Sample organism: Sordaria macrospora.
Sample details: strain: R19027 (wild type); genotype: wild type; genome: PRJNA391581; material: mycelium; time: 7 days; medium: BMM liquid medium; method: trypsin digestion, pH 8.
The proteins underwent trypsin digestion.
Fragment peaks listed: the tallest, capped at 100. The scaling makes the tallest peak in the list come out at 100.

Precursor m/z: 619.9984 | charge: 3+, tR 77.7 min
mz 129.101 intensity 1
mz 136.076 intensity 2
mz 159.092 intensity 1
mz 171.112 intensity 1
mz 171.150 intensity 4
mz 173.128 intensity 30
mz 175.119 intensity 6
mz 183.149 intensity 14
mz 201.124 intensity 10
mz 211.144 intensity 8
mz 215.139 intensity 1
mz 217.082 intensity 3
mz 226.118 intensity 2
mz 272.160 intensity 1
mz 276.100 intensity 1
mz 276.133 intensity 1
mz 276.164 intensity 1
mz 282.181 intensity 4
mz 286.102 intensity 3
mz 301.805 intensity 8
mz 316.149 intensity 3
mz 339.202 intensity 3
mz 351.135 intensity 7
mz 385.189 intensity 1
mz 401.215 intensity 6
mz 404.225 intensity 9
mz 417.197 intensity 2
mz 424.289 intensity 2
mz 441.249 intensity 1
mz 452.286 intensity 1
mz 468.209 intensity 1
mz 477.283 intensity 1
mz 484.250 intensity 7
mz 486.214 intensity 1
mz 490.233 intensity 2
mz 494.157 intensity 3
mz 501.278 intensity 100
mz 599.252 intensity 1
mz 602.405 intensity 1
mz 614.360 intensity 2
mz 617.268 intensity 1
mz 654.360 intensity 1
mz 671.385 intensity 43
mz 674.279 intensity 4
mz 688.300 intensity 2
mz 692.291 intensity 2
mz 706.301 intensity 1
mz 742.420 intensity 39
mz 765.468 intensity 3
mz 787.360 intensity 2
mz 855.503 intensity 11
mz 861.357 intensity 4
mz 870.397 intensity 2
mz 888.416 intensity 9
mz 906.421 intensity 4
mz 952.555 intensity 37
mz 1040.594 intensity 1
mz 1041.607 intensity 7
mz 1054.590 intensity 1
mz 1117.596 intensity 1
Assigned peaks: 171.112 [int. GL]; 173.128 [a2]; 175.119 [y1]; 183.149 [int. PL-CO]; 201.124 [b2]; 211.144 [int. PL]; 215.139 [int. LT]; 217.082 [int. DT]; 226.118 [int. PGA]; 272.160 [int. GLT]; 276.100 [int. SMG]; 276.164 [y2]; 282.181 [int. PLA]; 316.149 [b3]; 339.202 [int. PLAG]; 404.225 [y4]; 417.197 [b4]; 452.286 [int. PLAGL]; 484.250 [y5-NH3]; 486.214 [b5-H2O]; 501.278 [y5]; 614.360 [y6]; 654.360 [y7-NH3]; 671.385 [y7]; 674.279 [b7-H2O]; 692.291 [b7]; 742.420 [y8]; 787.360 [b8-H2O]; 855.503 [y9]; 888.416 [b9-H2O]; 906.421 [b9]; 952.555 [y10]
Top candidate: SLDTSMGLTPLAGLPGATR
Posterior probability: 99%
Alternatives: none found
Calculated mass: 1856.9666 Da | Precursor mass error: +3.6 ppm | From protein: Probable acetate kinase (SMACR_04303, A0A8S8ZY34) | Protein positions: 254-272 | Organism: Sordaria macrospora | Neutral mass: 1856.973 Da